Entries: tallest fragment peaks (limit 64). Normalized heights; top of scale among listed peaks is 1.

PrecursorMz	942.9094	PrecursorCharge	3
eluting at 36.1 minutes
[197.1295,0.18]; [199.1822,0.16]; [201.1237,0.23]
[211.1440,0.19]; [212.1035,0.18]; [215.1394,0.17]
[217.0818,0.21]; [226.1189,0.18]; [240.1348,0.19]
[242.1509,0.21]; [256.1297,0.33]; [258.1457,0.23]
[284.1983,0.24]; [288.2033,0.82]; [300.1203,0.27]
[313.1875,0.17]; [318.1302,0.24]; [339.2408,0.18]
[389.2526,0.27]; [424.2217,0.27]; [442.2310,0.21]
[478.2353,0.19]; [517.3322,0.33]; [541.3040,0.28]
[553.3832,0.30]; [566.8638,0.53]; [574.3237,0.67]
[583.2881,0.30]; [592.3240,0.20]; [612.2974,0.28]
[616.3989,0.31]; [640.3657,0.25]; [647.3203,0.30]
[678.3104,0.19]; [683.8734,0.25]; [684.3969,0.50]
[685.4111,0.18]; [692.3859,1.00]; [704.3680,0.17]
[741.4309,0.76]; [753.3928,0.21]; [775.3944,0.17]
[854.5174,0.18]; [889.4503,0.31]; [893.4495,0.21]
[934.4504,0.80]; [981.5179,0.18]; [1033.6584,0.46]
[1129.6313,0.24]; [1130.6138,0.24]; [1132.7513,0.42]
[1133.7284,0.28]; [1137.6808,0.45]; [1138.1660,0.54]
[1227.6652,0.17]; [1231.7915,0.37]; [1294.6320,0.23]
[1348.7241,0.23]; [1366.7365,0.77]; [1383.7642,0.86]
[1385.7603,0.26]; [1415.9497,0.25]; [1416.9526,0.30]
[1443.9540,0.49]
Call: GLLIRPLGNVVVLVPPLSVSREELTR
Assignment confidence: 90%
Alternative assignments: -
Elemental formula: C128H224N36O35
Calculated monoisotopic mass: 2825.6855 Da
Mass error: +7.4 ppm
Explained intensity: 35%
Backbone bonds with an ion: 7 of 25
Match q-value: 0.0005
Protein: Adenosylmethionine-8-amino-7-oxononanoate aminotransferase (bioA, A0A0K2GFS8)
Species: Nitrospira moscoviensis
Identified fragments:
ion	m/z
y12^2	692.3859
y12	1383.7642
y12-NH3	1366.7365
b11^2	566.8638
b14	1443.9540
b10	1033.6584
y21^2	1137.6808
b12	1231.7915
b10^2	517.3322
b12^2	616.3989
a14+i	1416.9526
b5	553.3832
y3	389.2526
y12-NH3^2	683.8734
a14	1415.9497
b3	284.1983
internal NVV	313.1875

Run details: The sample comes from Nitrospira moscoviensis. Sample details: strain: M-1; genome: NZ_CP011801.1; material: cells; medium: NOB mineral salts medium with nitrite; setting: membrane bioreactor, steady state; extract: membrane protein fraction (DDM solubilised). The peptides result from digestion with trypsin. Which instrument? Q Exactive.